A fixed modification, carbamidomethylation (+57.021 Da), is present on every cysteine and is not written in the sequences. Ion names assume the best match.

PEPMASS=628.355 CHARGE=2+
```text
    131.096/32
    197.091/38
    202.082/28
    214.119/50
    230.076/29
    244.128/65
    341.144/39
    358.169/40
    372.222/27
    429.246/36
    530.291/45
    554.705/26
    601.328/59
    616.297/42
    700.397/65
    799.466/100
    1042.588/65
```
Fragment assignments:
y4	372.222
y5 +G	429.246
y6 +T	530.291
y7 +A	601.328
y8 +V	700.397
y9 +V	799.466
y12 +SGV	1042.588
b2 +VN	214.119
b4 +SG	358.169
b2-NH3	197.091
b4-NH3	341.144
internal-NS	202.082
internal-SGV	244.128
Leading candidate: VNSGVVVATGPGAK (prob. 99%)
Elemental formula: C54H94N16O18
Backbone bonds with an ion: 8 of 13
Source protein: Protein groES (LOC112290075, A9T2E1)
Protein's organism: Physcomitrium patens
Neutral mass: 1254.695 Da

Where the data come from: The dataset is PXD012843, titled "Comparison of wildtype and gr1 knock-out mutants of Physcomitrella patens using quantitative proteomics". The material is from Physcomitrium patens. Conditions of this sample: material: protonema; treatment: high light; time: 1 h; mixed genotypes: wild type background (plastid roGFP2 sensor line) and gr1 knockout. Cleavage enzyme: trypsin. MS2 spectra: HCD, acquired on Q Exactive.